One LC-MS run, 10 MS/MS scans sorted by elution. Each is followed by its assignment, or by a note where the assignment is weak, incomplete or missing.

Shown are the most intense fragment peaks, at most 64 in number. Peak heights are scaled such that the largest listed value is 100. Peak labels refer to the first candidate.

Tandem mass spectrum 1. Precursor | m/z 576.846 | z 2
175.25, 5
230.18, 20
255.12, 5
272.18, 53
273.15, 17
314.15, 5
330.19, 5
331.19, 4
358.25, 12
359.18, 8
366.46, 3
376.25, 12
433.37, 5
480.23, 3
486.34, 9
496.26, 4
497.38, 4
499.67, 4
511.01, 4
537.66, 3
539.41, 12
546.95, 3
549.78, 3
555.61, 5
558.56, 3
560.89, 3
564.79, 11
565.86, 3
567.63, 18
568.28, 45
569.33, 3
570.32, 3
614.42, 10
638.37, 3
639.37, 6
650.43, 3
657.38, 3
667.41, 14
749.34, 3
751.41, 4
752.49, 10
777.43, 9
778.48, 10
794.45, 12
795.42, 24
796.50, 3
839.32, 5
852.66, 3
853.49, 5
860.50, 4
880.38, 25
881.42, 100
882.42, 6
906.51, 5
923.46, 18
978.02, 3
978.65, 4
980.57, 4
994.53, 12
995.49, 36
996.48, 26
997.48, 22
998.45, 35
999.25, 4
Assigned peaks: 175.25: y1 +R, 272.18: y2 +P, 667.41: y6, 795.42: y8 +AG, 358.25: b2 +[+229.1629]-AG, 486.34: b4 +AG, 881.42: b8, 978.65: b9 +P, 255.12: y2-NH3, 650.43: y6-NH3, 777.43: y8-H2O, 778.48: y8-NH3, 539.41: b5-H2O, 330.19: a2, 853.49: a8, 568.28: p-H2O++, 796.50: y8 isotope, 882.42: b8 isotope
Best match: [+229.1629]-AGAGAAPRPR - 0.30

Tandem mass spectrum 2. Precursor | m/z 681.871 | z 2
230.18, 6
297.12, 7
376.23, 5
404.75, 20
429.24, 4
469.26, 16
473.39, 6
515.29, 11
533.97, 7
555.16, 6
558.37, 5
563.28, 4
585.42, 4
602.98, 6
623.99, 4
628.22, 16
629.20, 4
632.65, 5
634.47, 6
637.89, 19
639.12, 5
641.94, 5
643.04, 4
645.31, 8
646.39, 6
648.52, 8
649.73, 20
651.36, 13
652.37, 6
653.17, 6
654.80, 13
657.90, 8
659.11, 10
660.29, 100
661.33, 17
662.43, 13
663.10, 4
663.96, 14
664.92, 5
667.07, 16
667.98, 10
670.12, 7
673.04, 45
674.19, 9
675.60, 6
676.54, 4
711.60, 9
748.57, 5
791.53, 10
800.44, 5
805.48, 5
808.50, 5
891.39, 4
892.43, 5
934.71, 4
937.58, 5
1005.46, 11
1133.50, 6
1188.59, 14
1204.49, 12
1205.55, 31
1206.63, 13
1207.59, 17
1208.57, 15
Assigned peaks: -
Best match: unknown

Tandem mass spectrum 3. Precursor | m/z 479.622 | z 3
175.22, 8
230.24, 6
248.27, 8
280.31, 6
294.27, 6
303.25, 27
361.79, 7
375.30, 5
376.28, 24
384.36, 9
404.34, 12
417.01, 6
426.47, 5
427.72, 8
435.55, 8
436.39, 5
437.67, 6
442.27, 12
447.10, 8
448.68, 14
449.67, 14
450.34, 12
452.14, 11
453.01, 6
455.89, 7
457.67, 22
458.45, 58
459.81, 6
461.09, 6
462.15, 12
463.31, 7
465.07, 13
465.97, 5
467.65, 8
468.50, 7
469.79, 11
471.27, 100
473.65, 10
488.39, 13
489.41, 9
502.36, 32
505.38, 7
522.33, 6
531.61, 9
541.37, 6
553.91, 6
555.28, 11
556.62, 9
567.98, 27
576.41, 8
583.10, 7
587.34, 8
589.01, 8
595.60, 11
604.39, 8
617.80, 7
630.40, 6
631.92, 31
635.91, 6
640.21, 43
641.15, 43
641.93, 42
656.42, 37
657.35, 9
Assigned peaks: 175.22: y1 +R, 303.25: y2 +Q, 630.40: y5 +PVM, 587.34: b1 +[+229.1629]-K[+229.1629], 404.34: b3++ +YG, 502.36: b5++ +PV, 567.98: b6++ +M, 631.92: b7++ +Q, 473.65: p-H2O+++
Best match: [+229.1629]-K[+229.1629]YGPVMQR - 0.80

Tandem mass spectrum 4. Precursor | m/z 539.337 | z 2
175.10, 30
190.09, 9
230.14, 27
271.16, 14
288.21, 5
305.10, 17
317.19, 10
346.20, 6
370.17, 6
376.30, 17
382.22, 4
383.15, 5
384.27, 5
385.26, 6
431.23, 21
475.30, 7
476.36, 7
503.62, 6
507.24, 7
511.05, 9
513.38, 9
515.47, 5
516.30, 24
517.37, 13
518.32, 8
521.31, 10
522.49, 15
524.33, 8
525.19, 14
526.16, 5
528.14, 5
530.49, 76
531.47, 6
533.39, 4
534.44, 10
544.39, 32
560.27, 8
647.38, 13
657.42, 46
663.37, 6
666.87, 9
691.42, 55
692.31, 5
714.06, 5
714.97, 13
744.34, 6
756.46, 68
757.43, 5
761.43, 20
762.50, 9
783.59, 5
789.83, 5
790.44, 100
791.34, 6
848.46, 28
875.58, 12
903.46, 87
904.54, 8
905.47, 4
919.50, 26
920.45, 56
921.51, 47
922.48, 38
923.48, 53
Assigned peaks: 175.10: y1 +R, 288.21: y2 +L, 534.44: y4 +FV, 647.38: y5 +L, 761.43: y6 +N, 317.19: b1 +[+229.1629]-S, 431.23: b2 +N, 544.39: b3 +L, 691.42: b4 +F, 790.44: b5 +V, 903.46: b6 +L, 271.16: y2-NH3, 370.17: y3-NH3, 744.34: y6-NH3, 516.30: a3, 663.37: a4, 875.58: a6, 530.49: p-H2O++, 692.31: b4 isotope, 762.50: y6 isotope, 791.34: b5 isotope, 904.54: b6 isotope
Best match: [+229.1629]-SNLFVLR - 0.75 or [+229.1629]-SNLLVFR - 0.10
Another sequence also explains some of the peaks.

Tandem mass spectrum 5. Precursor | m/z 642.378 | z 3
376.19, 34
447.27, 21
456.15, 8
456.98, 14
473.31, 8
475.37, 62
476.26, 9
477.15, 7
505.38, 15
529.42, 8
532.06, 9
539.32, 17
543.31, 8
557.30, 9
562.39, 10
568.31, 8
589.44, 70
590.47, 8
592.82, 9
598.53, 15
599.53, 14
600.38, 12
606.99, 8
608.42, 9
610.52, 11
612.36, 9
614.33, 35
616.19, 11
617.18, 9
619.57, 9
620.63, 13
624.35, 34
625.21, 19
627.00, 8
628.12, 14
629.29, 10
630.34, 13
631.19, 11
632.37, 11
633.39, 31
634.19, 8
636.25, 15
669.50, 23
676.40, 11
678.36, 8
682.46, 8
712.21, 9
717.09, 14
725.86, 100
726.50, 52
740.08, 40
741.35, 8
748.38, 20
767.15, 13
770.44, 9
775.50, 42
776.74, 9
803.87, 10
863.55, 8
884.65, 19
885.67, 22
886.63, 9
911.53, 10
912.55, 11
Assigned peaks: 376.19: y1 +K[+229.1629], 447.27: y2 +A, 562.39: y3 +D, 748.38: y4 +W, 863.55: y5 +D, 539.32: y7++ +TL, 475.37: b5++, 532.06: b6++ +L, 589.44: b7++ +D, 682.46: b8++ +W, 740.08: b9++ +D, 775.50: b10++ +A
Best match: [+229.1629]-K[+229.1629]GGFTLDWDAK[+229.1629] - 0.98

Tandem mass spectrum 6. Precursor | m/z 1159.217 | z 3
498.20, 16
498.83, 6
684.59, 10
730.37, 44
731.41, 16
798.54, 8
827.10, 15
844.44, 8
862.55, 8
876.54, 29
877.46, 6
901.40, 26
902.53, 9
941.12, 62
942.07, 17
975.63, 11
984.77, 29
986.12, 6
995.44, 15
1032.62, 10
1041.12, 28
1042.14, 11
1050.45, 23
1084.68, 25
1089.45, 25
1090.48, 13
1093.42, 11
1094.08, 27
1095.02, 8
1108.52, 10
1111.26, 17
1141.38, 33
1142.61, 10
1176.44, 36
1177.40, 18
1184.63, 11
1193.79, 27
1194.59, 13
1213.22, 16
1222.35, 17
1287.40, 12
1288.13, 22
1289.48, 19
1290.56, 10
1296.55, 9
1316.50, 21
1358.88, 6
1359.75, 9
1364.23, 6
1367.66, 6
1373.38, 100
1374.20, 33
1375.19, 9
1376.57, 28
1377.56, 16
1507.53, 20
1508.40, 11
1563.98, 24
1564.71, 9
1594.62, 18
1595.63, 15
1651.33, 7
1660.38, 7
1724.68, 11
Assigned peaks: -
Best match: unknown

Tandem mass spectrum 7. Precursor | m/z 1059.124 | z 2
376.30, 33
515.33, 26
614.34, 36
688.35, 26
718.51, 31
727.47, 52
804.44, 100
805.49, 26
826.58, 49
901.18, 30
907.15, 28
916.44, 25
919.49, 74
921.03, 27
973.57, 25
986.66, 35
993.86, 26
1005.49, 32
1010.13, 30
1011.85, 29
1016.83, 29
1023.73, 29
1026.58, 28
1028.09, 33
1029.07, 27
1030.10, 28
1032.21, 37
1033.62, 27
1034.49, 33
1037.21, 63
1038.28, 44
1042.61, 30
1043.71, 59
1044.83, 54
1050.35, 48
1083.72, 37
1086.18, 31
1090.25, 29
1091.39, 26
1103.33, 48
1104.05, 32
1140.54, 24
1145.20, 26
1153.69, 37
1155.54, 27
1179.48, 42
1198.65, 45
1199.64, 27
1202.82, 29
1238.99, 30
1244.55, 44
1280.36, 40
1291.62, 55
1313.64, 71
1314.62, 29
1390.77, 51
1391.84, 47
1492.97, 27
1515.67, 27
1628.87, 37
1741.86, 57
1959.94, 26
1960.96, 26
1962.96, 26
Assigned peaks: -
Best match: none found

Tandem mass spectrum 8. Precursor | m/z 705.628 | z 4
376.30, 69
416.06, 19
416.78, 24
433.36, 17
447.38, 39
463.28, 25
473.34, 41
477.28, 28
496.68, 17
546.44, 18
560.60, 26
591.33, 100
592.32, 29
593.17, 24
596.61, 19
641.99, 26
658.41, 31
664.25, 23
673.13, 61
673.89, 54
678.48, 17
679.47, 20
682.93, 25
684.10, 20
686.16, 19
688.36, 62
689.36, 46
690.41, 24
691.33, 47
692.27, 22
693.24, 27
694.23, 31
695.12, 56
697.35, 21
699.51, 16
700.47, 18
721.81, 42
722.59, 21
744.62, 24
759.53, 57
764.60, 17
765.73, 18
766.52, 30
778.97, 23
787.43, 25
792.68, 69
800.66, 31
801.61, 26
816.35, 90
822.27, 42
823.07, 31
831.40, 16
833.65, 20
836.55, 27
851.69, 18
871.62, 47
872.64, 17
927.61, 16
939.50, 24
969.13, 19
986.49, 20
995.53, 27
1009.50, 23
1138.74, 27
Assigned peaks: -
Best match: no peptide assigned

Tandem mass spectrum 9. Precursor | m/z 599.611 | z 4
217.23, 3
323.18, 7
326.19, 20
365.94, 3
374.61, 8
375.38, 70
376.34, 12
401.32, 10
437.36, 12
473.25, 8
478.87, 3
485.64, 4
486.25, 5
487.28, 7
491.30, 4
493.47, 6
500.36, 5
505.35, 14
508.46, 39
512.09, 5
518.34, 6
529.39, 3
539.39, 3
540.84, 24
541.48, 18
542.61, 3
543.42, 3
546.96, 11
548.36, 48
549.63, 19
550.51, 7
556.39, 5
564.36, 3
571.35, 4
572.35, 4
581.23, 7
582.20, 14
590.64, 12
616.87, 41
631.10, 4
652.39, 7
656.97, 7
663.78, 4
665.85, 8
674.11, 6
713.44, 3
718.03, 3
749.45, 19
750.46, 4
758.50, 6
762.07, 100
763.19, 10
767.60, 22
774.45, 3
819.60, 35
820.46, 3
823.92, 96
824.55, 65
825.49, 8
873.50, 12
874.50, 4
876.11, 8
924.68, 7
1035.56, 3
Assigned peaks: -
Best match: none found

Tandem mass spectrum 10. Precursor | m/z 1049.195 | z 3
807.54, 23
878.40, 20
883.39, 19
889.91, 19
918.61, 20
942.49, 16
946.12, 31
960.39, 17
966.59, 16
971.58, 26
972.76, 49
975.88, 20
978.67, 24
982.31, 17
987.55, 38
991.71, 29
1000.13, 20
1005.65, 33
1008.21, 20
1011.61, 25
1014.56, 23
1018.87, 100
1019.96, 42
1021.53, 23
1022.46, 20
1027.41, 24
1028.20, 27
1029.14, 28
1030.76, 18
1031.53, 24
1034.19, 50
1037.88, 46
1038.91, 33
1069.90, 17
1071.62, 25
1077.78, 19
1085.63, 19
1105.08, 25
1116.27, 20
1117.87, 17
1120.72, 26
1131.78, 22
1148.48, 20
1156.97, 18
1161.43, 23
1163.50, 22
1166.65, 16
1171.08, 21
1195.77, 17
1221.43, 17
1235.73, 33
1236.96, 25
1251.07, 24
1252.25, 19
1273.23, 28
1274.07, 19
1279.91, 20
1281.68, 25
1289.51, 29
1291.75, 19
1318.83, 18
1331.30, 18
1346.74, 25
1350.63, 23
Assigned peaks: -
Best match: none found

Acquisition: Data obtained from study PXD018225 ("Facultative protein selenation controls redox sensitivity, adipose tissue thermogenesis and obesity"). Sample: Mus musculus. The protease here was trypsin. Measured on LTQ Orbitrap Velos (CID). MS2 resolution: low (0.5 m/z tolerance).